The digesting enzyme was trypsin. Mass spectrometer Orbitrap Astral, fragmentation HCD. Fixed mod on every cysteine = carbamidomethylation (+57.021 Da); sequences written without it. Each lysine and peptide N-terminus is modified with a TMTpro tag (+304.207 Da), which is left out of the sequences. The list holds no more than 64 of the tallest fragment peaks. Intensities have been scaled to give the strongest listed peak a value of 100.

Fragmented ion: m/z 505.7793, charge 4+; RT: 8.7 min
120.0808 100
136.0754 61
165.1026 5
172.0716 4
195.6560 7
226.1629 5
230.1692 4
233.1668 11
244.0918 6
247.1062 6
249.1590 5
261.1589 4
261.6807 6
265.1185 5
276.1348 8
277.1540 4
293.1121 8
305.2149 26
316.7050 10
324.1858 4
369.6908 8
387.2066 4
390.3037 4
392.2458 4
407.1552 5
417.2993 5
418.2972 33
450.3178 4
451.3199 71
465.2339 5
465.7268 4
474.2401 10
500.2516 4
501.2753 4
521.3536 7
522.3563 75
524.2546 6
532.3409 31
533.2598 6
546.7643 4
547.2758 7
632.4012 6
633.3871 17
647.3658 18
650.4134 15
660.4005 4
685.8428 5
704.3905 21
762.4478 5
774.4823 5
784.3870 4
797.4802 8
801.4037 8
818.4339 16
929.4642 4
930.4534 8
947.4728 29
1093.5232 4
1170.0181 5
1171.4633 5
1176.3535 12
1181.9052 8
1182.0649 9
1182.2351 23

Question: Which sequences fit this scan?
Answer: LNDGNEYLFQAK (99%)

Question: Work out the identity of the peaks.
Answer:
mz,ion
120.0808,immonium F
136.0754,immonium Y
172.0716,int. GN
226.1629,y1^2
244.0918,int. NE
249.1590,int. YL-CO
261.1589,int. LF
261.6807,y2^2
265.1185,int. EY-CO
276.1348,int. FQ
277.1540,int. YL
293.1121,int. EY
305.2149,whole tag
390.3037,a1
407.1552,int. NEY
418.2972,b1
451.3199,y1
501.2753,p-H2O^4
522.3563,y2
532.3409,b2
632.4012,y3-H2O
633.3871,y3-NH3
647.3658,b3
650.4134,y3
704.3905,b4
797.4802,y4
801.4037,b5-NH3
818.4339,b5
929.4642,b6-H2O
930.4534,b6-NH3
947.4728,b6

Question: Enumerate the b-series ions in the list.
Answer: b1, b2, b3, b4, b5 and b6.

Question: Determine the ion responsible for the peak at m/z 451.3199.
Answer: m/z 451.3199 represents y1, namely the last residue (K), charge 1+.

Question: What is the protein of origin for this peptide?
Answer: Spectrin beta chain, non-erythrocytic 1 (SPTBN1, Q01082), residues 2279 to 2290.